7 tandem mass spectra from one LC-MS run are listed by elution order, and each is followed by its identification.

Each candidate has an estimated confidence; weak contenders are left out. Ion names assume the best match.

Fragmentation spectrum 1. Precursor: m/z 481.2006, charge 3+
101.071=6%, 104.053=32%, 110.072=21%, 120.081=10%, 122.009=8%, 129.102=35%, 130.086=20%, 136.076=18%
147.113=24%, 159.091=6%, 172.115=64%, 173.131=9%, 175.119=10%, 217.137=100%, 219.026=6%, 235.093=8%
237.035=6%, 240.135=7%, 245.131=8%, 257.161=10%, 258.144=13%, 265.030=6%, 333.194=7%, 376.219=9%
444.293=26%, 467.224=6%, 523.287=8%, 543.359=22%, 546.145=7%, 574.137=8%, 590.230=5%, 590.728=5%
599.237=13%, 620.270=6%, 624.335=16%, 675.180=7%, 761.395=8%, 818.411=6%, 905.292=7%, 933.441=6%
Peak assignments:
217.14: a2
129.10: y1-H2O
104.05: M immonium
147.11: y1
110.07: H immonium
130.09: y1-NH3
624.34: y5
599.24: y10++
258.14: y2-NH3
120.08: F immonium
257.16: y2-H2O
376.22: y3
761.40: y6
523.29: y4
245.13: b2
818.41: y7
101.07: Q immonium
237.04: int C[+45.9877]D-CO
467.22: y8++
933.44: y8
265.03: int C[+45.9877]D
590.73: y10-NH3++
590.23: y10-H2O++
Plausible peptides: {"MIC[+45.9877]DDGHTFTQK": "90%"}
From protein: Hemolectin (Hml, Q9U5D0)
Protein positions: 3791-3802
Precursor neutral mass: 1440.580 Da

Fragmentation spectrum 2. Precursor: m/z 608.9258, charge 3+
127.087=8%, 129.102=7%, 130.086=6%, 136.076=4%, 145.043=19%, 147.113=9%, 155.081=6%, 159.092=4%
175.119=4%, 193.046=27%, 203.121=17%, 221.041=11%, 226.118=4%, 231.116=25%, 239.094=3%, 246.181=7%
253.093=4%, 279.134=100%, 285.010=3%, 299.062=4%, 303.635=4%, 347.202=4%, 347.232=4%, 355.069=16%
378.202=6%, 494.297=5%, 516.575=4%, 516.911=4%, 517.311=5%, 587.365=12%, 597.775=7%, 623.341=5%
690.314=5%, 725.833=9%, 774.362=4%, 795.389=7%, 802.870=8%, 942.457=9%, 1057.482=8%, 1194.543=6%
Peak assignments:
193.05: a2
221.04: b2
725.83: y13++
147.11: y1
942.46: y8
1057.48: y9
802.87: y15++
795.39: y7
246.18: y2
597.78: y10++
129.10: y1-H2O
130.09: y1-NH3
1194.54: y10
623.34: y5
494.30: y4
690.31: y12++
226.12: int AGP
774.36: y14++
516.91: y14+++ isotope
516.58: y14+++
347.23: y3
Plausible peptides: {"C[+45.9877]AGPAGQHDFGDEFTVK": "90%"}
Precursor neutral mass: 1823.756 Da

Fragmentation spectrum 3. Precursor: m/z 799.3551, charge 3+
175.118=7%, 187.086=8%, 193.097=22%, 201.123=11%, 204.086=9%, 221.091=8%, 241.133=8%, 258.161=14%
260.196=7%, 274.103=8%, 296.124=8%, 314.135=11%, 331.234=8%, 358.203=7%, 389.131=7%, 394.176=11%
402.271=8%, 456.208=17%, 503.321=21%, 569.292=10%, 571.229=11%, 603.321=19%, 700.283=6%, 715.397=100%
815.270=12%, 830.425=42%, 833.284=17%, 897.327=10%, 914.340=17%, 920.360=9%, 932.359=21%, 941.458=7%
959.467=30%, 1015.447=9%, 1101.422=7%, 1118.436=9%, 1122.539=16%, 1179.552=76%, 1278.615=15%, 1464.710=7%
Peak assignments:
715.40: y7
1179.55: y11
830.43: y8
959.47: y9
193.10: int GY-CO
503.32: y5
932.36: b10
914.34: b10-H2O
833.28: b9
456.21: int PDTAA
1122.54: y10
1278.62: y12
314.14: int PDT
569.29: int PDTAAI
1118.44: b11
221.09: int GY
402.27: y4
331.23: y3
296.12: int PDT-H2O
274.10: b3
358.20: y7++
260.20: y2
1464.71: y13
941.46: y9-H2O
389.13: b4
Plausible peptides: {"SADDSGENGVWVGYEDPDTAAIK": "99%"}
PTMs: none
Chemical formula: C102H150N26O41
Precursor error: -0.7 ppm
From protein: Chitinase-like protein Idgf4 (Idgf4, Q9W303)
Protein positions: 378-400
Precursor neutral mass: 2395.043 Da

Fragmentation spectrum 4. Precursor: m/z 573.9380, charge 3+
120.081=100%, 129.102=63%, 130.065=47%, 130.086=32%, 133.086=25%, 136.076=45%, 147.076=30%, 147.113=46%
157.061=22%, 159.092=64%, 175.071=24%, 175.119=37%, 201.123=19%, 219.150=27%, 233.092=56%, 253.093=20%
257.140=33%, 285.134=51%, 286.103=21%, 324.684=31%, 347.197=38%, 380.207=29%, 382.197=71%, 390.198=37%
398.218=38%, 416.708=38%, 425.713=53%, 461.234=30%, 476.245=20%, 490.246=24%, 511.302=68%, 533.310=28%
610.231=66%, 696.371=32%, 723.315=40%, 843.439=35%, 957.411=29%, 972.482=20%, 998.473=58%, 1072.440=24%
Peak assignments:
120.08: F immonium
382.20: b6++
511.30: b4
610.23: y6
129.10: y1-H2O
425.71: b7++
285.13: b2
147.11: y1
723.32: y7
416.71: b7-H2O++
398.22: b3
390.20: y4
257.14: a2
130.09: y1-NH3
324.68: b5++
461.23: y5
380.21: b3-H2O
957.41: y9
1072.44: y10
490.25: b8-H2O++
253.09: int HD
Plausible peptides: {"HFILHDSFIC[+45.9877]AGGEK": "90%"}
From protein: Phenoloxidase-activating factor 2 (Sph35, Q86PE8)
Protein positions: 321-335
Precursor neutral mass: 1718.792 Da

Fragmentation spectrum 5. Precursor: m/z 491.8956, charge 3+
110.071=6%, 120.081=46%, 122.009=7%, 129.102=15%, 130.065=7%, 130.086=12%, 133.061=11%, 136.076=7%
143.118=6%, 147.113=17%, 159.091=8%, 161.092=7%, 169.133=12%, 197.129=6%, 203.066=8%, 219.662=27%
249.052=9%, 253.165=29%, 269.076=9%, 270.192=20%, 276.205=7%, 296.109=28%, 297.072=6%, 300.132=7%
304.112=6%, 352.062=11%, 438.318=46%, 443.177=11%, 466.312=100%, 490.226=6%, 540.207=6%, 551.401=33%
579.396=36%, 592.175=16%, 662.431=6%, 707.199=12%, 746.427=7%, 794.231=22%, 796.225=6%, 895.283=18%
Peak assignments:
466.31: b4
120.08: F immonium
438.32: a4
579.40: b5
551.40: a5
253.17: b2-NH3
296.11: y2
794.23: y6
270.19: b2
895.28: y7
147.11: y1
592.18: y4
129.10: y1-H2O
169.13: int PV-CO
130.09: y1-NH3
707.20: y5
443.18: y3
352.06: int SDC[+45.9877]
269.08: int C[+45.9877]F-CO
203.07: int SD
304.11: int TSD
297.07: int C[+45.9877]F
197.13: int PV
662.43: b6-H2O
Plausible peptides: {"LRPVITSDC[+45.9877]FC[+45.9877]K": "90%"}
From protein: Hemolectin (Hml, Q9U5D0)
Protein positions: 2505-2516
Precursor neutral mass: 1472.665 Da

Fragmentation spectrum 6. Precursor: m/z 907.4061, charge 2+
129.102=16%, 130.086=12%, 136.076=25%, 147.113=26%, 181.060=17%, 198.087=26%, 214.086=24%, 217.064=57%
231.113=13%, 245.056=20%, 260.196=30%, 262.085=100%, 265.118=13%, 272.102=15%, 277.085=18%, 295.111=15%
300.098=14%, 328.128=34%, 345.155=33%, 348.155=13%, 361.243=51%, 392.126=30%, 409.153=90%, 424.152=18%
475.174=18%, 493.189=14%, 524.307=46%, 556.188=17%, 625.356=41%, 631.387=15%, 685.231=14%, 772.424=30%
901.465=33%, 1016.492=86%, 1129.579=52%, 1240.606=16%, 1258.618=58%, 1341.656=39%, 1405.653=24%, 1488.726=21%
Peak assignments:
262.09: b2
409.15: b3
1016.49: y8
1258.62: y10
1129.58: y9
361.24: y3
524.31: y4
625.36: y5
1341.66: y11-CH4SO
345.16: b3-CH4SO
901.47: y7
260.20: y2
392.13: b3-NH3
772.42: y6
147.11: y1
198.09: b2-CH4SO
136.08: Y immonium
1405.65: y11
1488.73: y12-CH4SO
245.06: b2-NH3
277.09: int M(ox)E
424.15: int FM(ox)E
556.19: b4
129.10: y1-H2O
1240.61: y10-H2O
295.11: int FM(ox)
685.23: b5
493.19: int DEFT
265.12: int TY
130.09: y1-NH3
Plausible peptides: {"M(ox)NFM(ox)EIDEFTYTLK": "99%"}
PTMs: oxidation on M1 and oxidation on M4
Chemical formula: C81H120N16O27S2
Precursor error: +1.4 ppm
From protein: Larval serum protein 1 alpha chain (Lsp1alpha, P11995)
Protein positions: 635-648
Precursor neutral mass: 1812.798 Da

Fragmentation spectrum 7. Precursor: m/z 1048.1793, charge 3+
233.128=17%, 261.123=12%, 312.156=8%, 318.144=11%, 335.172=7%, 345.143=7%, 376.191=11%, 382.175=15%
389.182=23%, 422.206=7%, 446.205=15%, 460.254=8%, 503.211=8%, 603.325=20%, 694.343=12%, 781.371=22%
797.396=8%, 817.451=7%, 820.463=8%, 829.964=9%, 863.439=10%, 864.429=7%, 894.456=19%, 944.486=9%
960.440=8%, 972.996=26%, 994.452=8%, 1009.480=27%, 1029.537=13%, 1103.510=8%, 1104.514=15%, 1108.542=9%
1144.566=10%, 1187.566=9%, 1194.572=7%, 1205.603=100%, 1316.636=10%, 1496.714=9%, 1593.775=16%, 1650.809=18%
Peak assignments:
1205.60: y11
1009.48: y9
389.18: int PYQ
781.37: y7
894.46: y8
1650.81: y15
233.13: int PY-CO
1593.78: y14
1104.51: b11-H2O
446.21: int GPYQ
261.12: int PY
694.34: y6
318.14: int GPY
1316.64: y12-NH3
1496.71: y13
1108.54: y10
312.16: int PVD
994.45: b10
797.40: y14++
345.14: int SGAE
Plausible peptides: {"YSGAESASLQQTVGLGPYQPVDLSGFDEVK": "90%"}
PTMs: none
Chemical formula: C139H212N34O49
Precursor error: +0.6 ppm
From protein: Tiggrin (Tig, Q9VMD9)
Protein positions: 139-168
Precursor neutral mass: 3141.516 Da

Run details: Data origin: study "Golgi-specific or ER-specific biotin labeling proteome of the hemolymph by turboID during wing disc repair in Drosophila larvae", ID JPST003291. The biological material was derived from Drosophila melanogaster. Conditions of this sample: material: larval hemolymph; genotype: fat body Mgat2-V5-TurboID (Golgi-targeted); treatment: wing disc ablation. enzyme=trypsin. Instrument: Q Exactive (fragmentation by HCD).